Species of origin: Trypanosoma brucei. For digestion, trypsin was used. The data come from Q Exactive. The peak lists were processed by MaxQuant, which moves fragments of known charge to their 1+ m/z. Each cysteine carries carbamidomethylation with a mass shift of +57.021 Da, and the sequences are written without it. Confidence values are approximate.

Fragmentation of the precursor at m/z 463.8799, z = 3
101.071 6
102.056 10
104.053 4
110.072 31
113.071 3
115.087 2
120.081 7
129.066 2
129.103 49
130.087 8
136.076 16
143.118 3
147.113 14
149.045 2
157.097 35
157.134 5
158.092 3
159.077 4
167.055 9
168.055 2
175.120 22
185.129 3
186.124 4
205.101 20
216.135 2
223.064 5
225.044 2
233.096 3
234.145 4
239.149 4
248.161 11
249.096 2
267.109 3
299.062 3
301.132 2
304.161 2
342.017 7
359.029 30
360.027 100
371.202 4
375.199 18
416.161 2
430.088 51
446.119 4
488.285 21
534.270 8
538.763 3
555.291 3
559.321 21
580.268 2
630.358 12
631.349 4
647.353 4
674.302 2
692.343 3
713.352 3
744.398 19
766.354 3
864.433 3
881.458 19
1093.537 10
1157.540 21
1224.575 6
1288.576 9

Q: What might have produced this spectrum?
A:
  TMM[+15.9949]EHNAALAER (98%)

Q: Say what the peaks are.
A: Imm-E (102.056); Imm-M (104.053); Imm-H (110.072); y1-17 (158.092); y1 (175.120); a2 (205.101); b2 (233.096); y2 (304.161); y3 (375.199); b7^2 (416.161); y4 (488.285); y5 (559.321); y6 (630.358); y7 (744.398); y8-17 (864.433); y8 (881.458); y10-64 (1093.537); y10 (1157.540); y11-64 (1224.575); y11 (1288.576)

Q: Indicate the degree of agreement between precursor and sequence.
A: A theoretical m/z of 463.8798 puts the error at +0.1 ppm.